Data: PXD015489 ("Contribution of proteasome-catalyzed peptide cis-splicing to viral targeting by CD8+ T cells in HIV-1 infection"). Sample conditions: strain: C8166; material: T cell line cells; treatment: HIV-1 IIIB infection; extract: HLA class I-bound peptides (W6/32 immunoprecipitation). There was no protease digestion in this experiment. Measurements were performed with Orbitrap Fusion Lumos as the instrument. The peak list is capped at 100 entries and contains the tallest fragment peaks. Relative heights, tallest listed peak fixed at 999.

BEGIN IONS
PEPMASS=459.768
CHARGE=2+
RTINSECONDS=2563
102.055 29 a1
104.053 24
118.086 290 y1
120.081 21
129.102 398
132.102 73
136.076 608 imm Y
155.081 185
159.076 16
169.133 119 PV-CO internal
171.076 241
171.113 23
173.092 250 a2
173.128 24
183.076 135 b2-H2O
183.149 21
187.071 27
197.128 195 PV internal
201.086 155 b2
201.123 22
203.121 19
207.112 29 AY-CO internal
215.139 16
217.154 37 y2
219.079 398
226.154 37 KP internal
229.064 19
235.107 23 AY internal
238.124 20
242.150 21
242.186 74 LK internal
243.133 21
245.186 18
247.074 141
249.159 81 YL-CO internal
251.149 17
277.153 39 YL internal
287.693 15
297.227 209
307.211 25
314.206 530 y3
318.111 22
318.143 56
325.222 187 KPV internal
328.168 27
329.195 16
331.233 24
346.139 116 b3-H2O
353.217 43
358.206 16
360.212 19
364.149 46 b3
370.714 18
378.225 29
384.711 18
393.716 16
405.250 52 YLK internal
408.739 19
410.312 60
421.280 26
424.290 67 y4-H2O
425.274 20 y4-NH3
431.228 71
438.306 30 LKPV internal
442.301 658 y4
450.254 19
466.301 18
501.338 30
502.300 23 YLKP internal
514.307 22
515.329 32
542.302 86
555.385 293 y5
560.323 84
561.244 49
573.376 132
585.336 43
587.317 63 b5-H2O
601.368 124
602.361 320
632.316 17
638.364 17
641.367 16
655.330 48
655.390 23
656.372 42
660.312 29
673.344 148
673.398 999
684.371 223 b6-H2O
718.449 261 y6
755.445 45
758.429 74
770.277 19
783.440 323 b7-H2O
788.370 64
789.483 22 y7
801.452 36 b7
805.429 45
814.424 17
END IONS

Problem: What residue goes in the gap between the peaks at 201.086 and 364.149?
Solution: Measured gap 163.063 versus residue mass 163.063: a match to tyrosine (Y).

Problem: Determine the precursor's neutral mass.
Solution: Computed: 917.521 Da. Method: (m/z − 1.00728) × 2.

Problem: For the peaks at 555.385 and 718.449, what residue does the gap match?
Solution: The gap is 163.064, which matches tyrosine (Y), residue mass 163.063.

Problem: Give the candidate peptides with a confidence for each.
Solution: EAYLKPVV (confidence 0.99)
Likely interfering peptide: DMASRVQL (2+), giving 132.102 y1, 247.074 b2, 318.111 b3, 515.329 y4, 561.244 b5, 602.361 y5, 660.312 b6, 673.398 y6, 788.370 b7